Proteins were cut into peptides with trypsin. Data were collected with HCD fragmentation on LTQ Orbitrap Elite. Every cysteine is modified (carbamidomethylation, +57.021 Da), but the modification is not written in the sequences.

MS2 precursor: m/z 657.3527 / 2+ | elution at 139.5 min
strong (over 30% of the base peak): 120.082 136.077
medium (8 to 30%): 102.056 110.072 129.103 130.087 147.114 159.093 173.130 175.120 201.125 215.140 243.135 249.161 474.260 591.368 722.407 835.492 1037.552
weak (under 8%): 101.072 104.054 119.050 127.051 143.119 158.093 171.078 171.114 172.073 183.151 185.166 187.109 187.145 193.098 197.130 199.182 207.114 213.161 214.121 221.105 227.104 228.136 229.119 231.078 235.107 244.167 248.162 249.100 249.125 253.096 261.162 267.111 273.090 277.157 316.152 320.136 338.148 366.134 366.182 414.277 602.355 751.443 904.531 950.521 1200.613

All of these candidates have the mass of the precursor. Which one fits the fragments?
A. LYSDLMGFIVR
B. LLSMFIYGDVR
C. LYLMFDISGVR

The answer is A.

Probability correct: 0.99
Fragment ions: 175.12 y1; 591.37 y5; 722.41 y6; 835.49 y7; 950.52 y8; 1037.55 y9; 1200.61 y10; 277.16 b2; 158.09 y1-NH3; 249.16 a2; 185.17 int(IV-CO); 201.13 int(DL-CO); 213.16 int(IV); 229.12 int(DL); 261.16 int(FI); 316.15 int(SDL); 366.13 int(YSD); 104.05 immonium M; 120.08 immonium F; 136.08 immonium Y